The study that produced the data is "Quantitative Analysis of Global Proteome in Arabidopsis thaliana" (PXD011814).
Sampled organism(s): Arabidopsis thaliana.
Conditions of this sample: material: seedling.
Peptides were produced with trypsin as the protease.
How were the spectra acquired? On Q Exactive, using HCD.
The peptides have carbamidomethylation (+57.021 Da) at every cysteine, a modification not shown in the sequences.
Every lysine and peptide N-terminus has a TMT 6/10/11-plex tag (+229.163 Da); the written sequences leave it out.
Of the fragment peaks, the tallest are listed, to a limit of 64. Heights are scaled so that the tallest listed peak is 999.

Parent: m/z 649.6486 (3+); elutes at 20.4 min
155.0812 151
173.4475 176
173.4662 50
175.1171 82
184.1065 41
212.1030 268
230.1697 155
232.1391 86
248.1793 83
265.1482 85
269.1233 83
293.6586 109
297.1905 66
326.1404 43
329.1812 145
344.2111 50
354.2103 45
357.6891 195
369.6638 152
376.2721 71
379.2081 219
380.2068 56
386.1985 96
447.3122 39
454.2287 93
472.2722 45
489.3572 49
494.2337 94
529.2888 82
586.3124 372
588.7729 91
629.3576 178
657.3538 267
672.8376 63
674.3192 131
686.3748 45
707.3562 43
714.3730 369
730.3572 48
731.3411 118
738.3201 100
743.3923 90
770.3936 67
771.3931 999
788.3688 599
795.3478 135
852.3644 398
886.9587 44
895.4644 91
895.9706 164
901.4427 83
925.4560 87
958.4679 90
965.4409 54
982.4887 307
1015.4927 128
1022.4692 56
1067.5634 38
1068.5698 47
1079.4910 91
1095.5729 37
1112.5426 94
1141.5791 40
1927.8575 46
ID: GGQGGAGGPGGLGGPM[Oxidation]DFGR
Conf.: confident, 99%
Order taken from the database: G1-G2, P15-M16
Annotation: {"int. GP": 155.08, "y1": 175.12, "int. GGP": 212.10, "intact tag": 230.17, "y2": 232.14, "int. GGPG": 269.12, "b2": 344.21, "y6^2": 369.66, "y3": 379.21, "b3": 472.27, "y4": 494.23, "b4": 529.29, "b5": 586.31, "y12^2": 588.77, "a6": 629.36, "b6": 657.35, "y6-CH4SO": 674.32, "a7": 686.37, "b7": 714.37, "y7-CH4SO": 731.34, "y6": 738.32, "a8": 743.39, "b8": 771.39, "y8-CH4SO": 788.37, "y7": 795.35, "y8": 852.36, "b10": 925.46, "y10-CH4SO": 958.47, "y9": 965.44, "b11": 982.49, "y11-CH4SO": 1015.49, "y10": 1022.47, "y11": 1079.49, "b12": 1095.57, "y12-CH4SO": 1112.54}